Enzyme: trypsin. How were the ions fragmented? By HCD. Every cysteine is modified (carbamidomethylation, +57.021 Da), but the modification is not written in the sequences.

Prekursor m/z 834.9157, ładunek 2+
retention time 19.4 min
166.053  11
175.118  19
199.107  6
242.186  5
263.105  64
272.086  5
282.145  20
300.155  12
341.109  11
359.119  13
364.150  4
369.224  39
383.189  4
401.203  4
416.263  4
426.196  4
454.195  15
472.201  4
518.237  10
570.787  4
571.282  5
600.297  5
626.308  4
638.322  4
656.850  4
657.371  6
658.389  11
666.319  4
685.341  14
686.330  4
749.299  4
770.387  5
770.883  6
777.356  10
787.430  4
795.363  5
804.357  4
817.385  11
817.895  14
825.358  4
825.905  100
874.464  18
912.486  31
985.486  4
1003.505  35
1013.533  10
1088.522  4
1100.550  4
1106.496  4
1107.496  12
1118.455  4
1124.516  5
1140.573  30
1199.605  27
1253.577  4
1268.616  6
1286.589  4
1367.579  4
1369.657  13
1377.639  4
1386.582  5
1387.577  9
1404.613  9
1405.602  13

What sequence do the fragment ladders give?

With m/z 834.9157 and charge 2+, the precursor has a neutral mass of 1667.817 Da.

With water plus a proton (19.018) as the starting point, the y ladder from the C-terminus reads:
y1 175.118: +156.100 = R
y3 416.263: +241.145 = a mass that would fit L/I + Q
y5 658.389: +242.126 = a mass that would fit E + L/I, or K + N
y6 787.430: +129.041 = E
y7 874.464: +87.034 = S
y8 1003.505: +129.041 = E
y9 1140.573: +137.068 = H
y10 1268.616: +128.043 = Q
y11 1369.657: +101.041 = T
Step from the final y ion to the whole peptide (MH+): 299.17 = a mass that would fit L/I + W

b series read N-terminus first; origin at a proton (1.007):
b2 300.155: +299.148 = a mass that would fit L/I + W
b3 401.203: +101.048 = T
b5 666.319: +265.116 = a mass that would fit H + Q
b6 795.363: +129.044 = E
b 1124.516: +329.153 = a stretch that the mass alone does not identify
b 1253.577: +129.061 = E
Final b -> MH+ less water: 397.24 = a stretch that the mass alone does not identify

Joining the ladders at b 1124.516 and y 658.389: 113.07 = L/I

Reading, N- to C-terminus: (299.148 Da)TQHESELE(241.145 Da)R (unresolved stretches are given as masses). L is written for L/I.

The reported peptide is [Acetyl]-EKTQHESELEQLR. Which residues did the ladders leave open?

- [Acetyl]-EK: calculated 299.148, observed 299.148
- QL: calculated 241.143, observed 241.145
The whole peptide comes to 1667.811 Da, against 1667.817 measured.

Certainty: very strong, 98%
Labelled peaks: 825.905 (precursor-H2O++); 1003.505 (y8); 1140.573 (y9); 282.145 (b2-H2O); 175.118 (y1); 874.464 (y7); 685.341 (y11++); 1369.657 (y11); 1107.496 (b9-NH3); 300.155 (b2); 658.389 (y5); 777.356 (b6-H2O); 1268.616 (y10); 1124.516 (b9); 795.363 (b6); 416.263 (y3); 401.203 (b3); 1253.577 (b10); 570.787 (y9++); 787.430 (y6); 626.308 (y10-NH3++); 383.189 (b3-H2O); 985.486 (y8-H2O); 666.319 (b5); 638.322 (a5)